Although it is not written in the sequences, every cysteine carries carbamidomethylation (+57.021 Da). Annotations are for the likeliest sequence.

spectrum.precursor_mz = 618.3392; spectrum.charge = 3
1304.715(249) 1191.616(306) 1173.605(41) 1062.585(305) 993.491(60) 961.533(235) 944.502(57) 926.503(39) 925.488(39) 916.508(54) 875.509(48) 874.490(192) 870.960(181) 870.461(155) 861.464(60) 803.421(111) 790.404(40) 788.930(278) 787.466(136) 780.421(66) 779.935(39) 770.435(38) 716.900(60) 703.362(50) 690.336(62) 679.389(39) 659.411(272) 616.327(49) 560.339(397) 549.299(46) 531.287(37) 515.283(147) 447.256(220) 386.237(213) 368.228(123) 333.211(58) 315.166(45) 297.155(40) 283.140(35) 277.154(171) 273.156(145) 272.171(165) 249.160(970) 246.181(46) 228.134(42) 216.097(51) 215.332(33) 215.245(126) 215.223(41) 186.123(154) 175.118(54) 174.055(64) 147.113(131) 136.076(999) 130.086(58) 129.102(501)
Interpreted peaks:
147.11	y1 +K
246.18	y2 +V
333.21	y3 +S
447.26	y4 +N
560.34	y5 +L
659.41	y6 +V
787.47	y7 +Q
874.49	y8 +S
961.53	y9 +S
1062.59	y10 +T
1191.62	y11 +E
1304.72	y12 +L
716.90	y13²⁺ +K
788.93	y15²⁺ +SG
870.46	y16²⁺ +Y
277.15	b2 +IY
549.30	b5 +SGK
129.10	y1-H2O
130.09	y1-NH3
770.44	y7-NH3
944.50	y9-NH3
1173.61	y11-H2O
779.94	y15-H2O²⁺
780.42	y15-NH3²⁺
861.46	y16-H2O²⁺
531.29	b5-H2O
249.16	a2
186.12	internal-GK
216.10	internal-SQ
228.13	internal-QV
273.16	internal-SGK
297.16	internal-SQV-H2O
315.17	internal-SQV
386.24	internal-SGKL
136.08	Y immonium
870.96	y16²⁺ M+1
First choice: IYSGKLETSSQVLNSVK - 99%
PTMs: none
Chemical formula: C81H137N21O28
Explained intensity: 84%
Bonds covered: 15 of 16
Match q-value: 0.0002

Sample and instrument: Biofilms were scraped from the walls of a nuclear facility storage pool at four locations. Each sample was analysed once by metaproteomics to identify taxa and compare the functions of the two main genera. Conditions of this sample: organism: biofilm bacterial community (Sphingomonas, Caulobacter, Acidovorax); material: biofilm scraped from pool wall; setting: storage pool for radioactive materials in a nuclear facility. The digestion used trypsin. Measurements were performed with Q Exactive HF as the instrument.